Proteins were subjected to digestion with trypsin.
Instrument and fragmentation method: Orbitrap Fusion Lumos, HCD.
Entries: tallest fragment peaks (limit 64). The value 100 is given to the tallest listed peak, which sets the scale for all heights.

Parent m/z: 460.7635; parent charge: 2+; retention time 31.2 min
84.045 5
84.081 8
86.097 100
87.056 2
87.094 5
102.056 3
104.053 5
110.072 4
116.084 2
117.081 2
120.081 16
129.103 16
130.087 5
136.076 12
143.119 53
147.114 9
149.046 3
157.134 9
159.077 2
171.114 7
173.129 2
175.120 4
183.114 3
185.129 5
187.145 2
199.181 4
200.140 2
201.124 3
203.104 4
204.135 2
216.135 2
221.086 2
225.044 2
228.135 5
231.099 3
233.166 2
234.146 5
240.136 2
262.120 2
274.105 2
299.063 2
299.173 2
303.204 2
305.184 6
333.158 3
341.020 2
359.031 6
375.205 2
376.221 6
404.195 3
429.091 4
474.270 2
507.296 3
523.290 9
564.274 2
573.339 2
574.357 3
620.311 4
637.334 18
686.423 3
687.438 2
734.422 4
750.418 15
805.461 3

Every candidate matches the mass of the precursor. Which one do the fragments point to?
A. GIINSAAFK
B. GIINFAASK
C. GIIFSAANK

Choice B, GIINFAASK. Matched b and y ions stand at 5 for A, 8 for B and 4 for C.

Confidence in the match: 99%
Labelled peaks:
84.081	imm. K-NH3
86.097	imm. L/I
87.056	imm. N
120.081	imm. F
129.103	y1-H2O
130.087	y1-NH3
143.119	a2
147.114	y1
159.077	int(AS)
171.114	b2
200.140	int(IN-CO)
216.135	y2-H2O
228.135	int(IN)
234.146	y2
262.120	int(NF)
305.184	y3
333.158	int(NFA)
375.205	int(INF)
376.221	y4
404.195	int(NFAA)
523.290	y5
620.311	y6-NH3
637.334	y6
750.418	y7